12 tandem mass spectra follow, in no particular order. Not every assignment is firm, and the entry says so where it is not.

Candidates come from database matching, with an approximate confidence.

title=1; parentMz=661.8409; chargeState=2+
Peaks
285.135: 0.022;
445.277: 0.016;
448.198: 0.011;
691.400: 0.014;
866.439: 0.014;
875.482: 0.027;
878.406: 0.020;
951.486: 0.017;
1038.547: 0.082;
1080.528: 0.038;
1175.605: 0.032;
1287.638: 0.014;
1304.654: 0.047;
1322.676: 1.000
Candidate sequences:
1) LQEMESAVK(lac)SK as its M+1 isotope, probability 30%
2) LQEMESAVKSK(lac) as its M+1 isotope, probability 10%
The site of the modification is ambiguous.
Fragment annotation, assuming the first: 691.400 = y(6); 951.486 = y(8); 1080.528 = y(9)

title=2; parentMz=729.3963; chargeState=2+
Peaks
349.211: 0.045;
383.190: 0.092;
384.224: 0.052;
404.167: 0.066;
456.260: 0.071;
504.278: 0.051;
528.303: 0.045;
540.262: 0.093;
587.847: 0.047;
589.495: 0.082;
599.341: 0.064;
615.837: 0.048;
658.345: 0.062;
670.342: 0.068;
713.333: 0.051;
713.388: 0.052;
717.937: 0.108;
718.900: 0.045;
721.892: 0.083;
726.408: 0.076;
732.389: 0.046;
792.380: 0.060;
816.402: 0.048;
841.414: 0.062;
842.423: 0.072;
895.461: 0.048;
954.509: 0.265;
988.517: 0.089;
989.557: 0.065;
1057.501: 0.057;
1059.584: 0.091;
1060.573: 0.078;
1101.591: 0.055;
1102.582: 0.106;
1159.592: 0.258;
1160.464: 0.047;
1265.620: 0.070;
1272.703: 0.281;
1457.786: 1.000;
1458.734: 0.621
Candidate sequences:
1) VSIGFLDYK(hib)TTK, probability 35%
Fragment annotation: 349.211 = y(3); 726.408 = y(5); 841.414 = y(6); 954.509 = y(7); 1101.591 = y(8); 504.278 = b(5); 732.389 = b(7); 895.461 = b(8); 1457.786 = precursor

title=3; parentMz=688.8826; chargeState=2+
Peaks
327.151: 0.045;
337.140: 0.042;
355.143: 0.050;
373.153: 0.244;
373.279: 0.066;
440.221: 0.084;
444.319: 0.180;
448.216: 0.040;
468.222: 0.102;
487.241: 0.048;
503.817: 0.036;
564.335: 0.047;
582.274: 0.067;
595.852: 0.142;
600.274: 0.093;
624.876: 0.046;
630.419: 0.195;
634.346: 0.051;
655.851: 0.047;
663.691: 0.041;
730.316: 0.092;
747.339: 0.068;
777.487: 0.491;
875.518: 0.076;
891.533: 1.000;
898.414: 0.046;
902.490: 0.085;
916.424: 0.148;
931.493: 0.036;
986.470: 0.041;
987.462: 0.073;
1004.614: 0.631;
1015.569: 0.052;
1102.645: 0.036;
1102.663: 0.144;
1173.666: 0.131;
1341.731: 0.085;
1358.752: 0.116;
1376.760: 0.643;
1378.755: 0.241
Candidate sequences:
1) EGWLNFK(cm)ALLK, probability 75%
Fragment annotation: 373.279 = y(3); 444.319 = y(4); 630.419 = y(5); 777.487 = y(6); 891.533 = y(7); 1004.614 = y(8); 595.852 = y(9)++; 373.153 = b(3); 600.274 = b(5); 747.339 = b(6); 1173.666 = y(9)-NH3; 355.143 = b(3)-H2O; 468.222 = b(4)-H2O; 582.274 = b(5)-H2O; 730.316 = b(6)-NH3; 916.424 = b(7)-NH3; 986.470 = b(8)-H2O; 987.462 = b(8)-NH3; 1376.760 = precursor; 448.216 = internal-NFK(cm)

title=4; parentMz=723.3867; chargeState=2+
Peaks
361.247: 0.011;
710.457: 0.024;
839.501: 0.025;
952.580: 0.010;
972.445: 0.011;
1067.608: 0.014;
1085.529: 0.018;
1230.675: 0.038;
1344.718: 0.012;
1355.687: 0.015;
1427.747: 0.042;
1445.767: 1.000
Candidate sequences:
1) TNYDIEHVIK(hib)K, probability 40%
Fragment annotation: 361.247 = y(2); 710.457 = y(5); 839.501 = y(6); 952.580 = y(7); 1067.608 = y(8); 1230.675 = y(9); 1344.718 = y(10); 972.445 = b(8); 1085.529 = b(9); 1445.767 = precursor

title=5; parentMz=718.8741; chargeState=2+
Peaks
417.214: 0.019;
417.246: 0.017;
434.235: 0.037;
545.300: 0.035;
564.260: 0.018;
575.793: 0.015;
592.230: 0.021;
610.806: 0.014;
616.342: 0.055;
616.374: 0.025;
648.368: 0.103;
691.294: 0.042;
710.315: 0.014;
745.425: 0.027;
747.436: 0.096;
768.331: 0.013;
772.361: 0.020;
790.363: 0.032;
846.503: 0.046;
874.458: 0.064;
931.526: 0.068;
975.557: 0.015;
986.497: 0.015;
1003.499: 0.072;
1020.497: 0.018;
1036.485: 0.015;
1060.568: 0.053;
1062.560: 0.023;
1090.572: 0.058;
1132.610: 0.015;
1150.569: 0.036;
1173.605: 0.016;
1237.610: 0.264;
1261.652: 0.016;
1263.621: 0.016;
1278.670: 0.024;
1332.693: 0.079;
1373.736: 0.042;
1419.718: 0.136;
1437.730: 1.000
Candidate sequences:
1) ASFAEK(hib)TAQLER, probability 40%
Fragment annotation: 417.246 = y(3); 545.300 = y(4); 616.342 = y(5); 931.526 = y(7); 1060.568 = y(8); 1278.670 = y(10); 1020.497 = b(9); 1261.652 = y(10)-NH3

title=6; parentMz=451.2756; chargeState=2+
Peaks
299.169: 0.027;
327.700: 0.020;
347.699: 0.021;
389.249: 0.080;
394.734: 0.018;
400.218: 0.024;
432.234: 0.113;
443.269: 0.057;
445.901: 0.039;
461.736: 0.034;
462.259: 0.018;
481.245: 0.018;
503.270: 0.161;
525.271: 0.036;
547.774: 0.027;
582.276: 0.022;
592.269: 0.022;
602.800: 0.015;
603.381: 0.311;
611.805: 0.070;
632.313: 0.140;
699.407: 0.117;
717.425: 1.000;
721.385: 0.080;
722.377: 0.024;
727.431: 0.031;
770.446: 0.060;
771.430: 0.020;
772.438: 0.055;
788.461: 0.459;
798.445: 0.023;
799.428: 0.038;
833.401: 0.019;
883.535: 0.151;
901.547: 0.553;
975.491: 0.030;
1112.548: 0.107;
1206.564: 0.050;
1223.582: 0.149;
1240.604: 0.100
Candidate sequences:
1) LANTLK(hib)R, probability 90%
Fragment annotation: 389.249 = y(2); 603.381 = y(4); 717.425 = y(5); 788.461 = y(6); 394.734 = y(6)++; 299.169 = b(3); 400.218 = b(4); 727.431 = b(6); 699.407 = y(5)-H2O; 770.446 = y(6)-H2O; 771.430 = y(6)-NH3; 901.547 = precursor

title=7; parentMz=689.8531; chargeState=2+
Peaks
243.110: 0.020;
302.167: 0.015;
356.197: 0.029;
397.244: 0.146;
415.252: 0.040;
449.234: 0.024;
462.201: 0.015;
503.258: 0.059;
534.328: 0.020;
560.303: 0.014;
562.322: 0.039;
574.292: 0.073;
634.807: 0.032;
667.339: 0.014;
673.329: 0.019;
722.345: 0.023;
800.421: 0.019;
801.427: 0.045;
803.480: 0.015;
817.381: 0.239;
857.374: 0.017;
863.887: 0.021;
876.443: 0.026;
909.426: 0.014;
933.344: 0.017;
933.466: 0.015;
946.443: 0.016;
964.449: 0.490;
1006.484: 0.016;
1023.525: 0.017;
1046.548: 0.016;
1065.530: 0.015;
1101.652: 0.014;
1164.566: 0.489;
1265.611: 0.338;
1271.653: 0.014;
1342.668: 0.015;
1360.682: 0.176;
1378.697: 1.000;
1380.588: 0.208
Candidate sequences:
1) ITK(lac)FENAFLSH, probability 90%
Fragment annotation: 243.110 = y(2); 503.258 = y(4); 574.292 = y(5); 817.381 = y(7); 964.449 = y(8); 1164.566 = y(9); 1265.611 = y(10); 415.252 = b(3); 562.322 = b(4); 876.443 = b(7); 946.443 = y(8)-H2O; 397.244 = b(3)-H2O; 1006.484 = b(8)-NH3; 534.328 = a(4); 1378.697 = precursor

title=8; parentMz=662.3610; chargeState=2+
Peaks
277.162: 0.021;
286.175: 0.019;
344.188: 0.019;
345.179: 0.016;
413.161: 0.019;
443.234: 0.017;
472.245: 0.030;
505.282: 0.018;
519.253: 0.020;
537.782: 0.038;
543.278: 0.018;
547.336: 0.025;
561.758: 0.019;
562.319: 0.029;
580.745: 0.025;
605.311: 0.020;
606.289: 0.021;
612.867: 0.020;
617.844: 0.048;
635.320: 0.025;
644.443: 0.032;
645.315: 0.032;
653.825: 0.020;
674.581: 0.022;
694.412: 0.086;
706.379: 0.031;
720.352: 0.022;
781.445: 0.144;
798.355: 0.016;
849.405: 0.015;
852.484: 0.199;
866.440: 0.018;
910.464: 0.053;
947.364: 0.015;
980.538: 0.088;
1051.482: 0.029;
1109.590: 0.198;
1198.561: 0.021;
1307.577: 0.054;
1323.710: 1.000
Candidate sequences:
1) TIEQASFSK(lac)LK, probability 65%
2) TIEQASFSKLK(lac), probability 25%
The site of the modification is ambiguous.
Fragment annotation, assuming the first: 547.336 = y(4); 694.412 = y(5); 781.445 = y(6); 852.484 = y(7); 980.538 = y(8); 1109.590 = y(9); 344.188 = b(3); 472.245 = b(4); 543.278 = b(5); 1323.710 = precursor

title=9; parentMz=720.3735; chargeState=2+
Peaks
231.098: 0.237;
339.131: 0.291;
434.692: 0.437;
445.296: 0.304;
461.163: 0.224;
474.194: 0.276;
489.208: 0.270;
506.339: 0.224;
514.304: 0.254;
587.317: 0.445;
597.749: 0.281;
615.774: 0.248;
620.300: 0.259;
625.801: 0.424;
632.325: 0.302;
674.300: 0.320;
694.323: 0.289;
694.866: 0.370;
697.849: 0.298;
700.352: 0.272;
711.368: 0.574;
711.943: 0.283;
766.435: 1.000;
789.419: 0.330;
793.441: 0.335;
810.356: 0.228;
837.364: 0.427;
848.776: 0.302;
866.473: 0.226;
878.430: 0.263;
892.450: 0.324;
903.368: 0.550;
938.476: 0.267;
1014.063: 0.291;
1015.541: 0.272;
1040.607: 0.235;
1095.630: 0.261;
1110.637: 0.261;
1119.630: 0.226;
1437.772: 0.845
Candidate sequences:
1) TEDGGK(hib)YPVIFK, probability 40%
Fragment annotation: 506.339 = y(4); 231.098 = b(2); 674.300 = b(6); 837.364 = b(7); 711.368 = precursor-H2O++

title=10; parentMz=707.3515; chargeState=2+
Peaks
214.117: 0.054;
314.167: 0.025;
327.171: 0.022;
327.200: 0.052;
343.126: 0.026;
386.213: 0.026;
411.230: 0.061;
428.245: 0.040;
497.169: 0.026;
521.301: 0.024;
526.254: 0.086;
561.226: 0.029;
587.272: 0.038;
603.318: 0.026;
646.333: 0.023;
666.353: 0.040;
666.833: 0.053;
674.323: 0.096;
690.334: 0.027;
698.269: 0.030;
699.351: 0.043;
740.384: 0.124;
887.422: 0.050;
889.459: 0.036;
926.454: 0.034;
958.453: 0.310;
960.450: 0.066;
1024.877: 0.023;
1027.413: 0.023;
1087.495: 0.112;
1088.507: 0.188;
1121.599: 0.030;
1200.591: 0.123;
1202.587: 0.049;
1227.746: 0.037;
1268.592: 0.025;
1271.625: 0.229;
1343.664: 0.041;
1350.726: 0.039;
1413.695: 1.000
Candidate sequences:
1) AAALEAM(ox)K(hib)DYTK, probability 90%
Fragment annotation: 411.230 = y(3); 526.254 = y(4); 740.384 = y(5); 887.422 = y(6); 958.453 = y(7); 1087.495 = y(8); 1200.591 = y(9); 1271.625 = y(10); 214.117 = b(3); 327.200 = b(4); 674.323 = b(7); 1413.695 = precursor

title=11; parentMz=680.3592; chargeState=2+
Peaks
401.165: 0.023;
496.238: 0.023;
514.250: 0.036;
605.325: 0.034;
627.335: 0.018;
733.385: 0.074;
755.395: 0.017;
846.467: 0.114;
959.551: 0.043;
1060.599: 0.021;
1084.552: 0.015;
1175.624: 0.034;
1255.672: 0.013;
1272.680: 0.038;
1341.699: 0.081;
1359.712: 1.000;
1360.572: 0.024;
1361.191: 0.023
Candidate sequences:
1) SPDTILQK(hib)DTR, probability 90%
Fragment annotation: 605.325 = y(4); 733.385 = y(5); 846.467 = y(6); 959.551 = y(7); 1060.599 = y(8); 1175.624 = y(9); 1272.680 = y(10); 401.165 = b(4); 514.250 = b(5); 627.335 = b(6); 755.395 = b(7); 1084.552 = b(9); 496.238 = b(5)-H2O; 1359.712 = precursor

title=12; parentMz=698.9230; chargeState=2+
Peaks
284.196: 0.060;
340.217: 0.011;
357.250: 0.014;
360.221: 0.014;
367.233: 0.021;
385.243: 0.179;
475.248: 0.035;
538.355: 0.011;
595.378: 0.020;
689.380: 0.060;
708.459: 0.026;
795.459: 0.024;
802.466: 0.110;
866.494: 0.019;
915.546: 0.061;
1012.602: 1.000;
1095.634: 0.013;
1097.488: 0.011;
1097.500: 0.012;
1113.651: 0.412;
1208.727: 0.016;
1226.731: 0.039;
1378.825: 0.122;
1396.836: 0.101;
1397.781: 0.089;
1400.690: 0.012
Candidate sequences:
1) GLITPIIK(hib)DAAAK, probability 90%
Fragment annotation: 360.221 = y(4); 475.248 = y(5); 689.380 = y(6); 802.466 = y(7); 915.546 = y(8); 1012.602 = y(9); 1113.651 = y(10); 1226.731 = y(11); 284.196 = b(3); 385.243 = b(4); 595.378 = b(6); 708.459 = b(7); 1095.634 = y(10)-H2O; 1208.727 = y(11)-H2O; 367.233 = b(4)-H2O; 357.250 = a(4); 1396.836 = precursor; 538.355 = internal-PIIK(hib)

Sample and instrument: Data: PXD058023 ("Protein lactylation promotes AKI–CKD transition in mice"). The sample originates from Mus musculus. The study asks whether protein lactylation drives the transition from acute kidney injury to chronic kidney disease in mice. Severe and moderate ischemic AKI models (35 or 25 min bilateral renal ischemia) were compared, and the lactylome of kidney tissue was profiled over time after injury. Digestion of the proteins employed trypsin. The mass spectrometer used for acquisition was timsTOF Pro. Fragment peaks have been charge-reduced to 1+ wherever their charge could be determined.